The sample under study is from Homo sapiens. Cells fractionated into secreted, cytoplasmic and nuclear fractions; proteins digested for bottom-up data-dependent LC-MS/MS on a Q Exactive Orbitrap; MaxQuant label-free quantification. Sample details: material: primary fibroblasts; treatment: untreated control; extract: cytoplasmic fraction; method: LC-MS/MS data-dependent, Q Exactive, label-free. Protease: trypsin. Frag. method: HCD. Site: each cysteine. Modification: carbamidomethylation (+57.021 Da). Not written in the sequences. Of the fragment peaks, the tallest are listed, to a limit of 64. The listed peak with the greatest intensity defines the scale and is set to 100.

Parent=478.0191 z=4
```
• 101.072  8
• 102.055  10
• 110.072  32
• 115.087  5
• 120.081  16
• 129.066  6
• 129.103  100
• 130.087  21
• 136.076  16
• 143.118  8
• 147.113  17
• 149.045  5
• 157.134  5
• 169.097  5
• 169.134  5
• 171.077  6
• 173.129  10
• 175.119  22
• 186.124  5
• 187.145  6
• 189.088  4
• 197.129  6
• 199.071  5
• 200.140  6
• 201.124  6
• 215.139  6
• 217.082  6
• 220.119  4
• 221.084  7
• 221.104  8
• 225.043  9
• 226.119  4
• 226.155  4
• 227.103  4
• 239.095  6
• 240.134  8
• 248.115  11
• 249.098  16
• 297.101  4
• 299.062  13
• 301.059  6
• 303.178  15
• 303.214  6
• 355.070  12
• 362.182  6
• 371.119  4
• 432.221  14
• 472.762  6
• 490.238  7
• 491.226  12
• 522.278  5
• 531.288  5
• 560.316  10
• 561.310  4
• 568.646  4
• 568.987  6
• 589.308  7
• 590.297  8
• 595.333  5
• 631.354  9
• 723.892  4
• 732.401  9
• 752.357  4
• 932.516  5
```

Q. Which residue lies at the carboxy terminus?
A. The residue is arginine (R).

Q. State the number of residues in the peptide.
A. It contains 16 residues.

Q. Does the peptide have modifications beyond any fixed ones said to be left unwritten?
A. None.

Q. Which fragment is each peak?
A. 175.119 is y1 +R, 303.178 is y2 +Q, 432.221 is y3 +E, 560.316 is y4 +K, 631.354 is y5 +A, 732.401 is y6 +T, 932.516 is y8 +SL, 531.288 is y9++ +E, 595.333 is y10++ +K, 522.278 is y9-H2O++, 248.115 is b2-H2O, 249.098 is b2-NH3, 362.182 is b3-NH3, 490.238 is b4-H2O, 491.226 is b4-NH3, 589.308 is b5-H2O, 590.297 is b5-NH3, 101.072 is a1, 102.055 is immonium E, 110.072 is immonium H

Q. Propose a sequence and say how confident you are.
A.
- QHIEVLKESLTAKEQR (almost certain, 99%)

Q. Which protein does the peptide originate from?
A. ERC protein 2 (ERC2, O15083), residues 469 to 484; it is shared, with other genes numbering 1.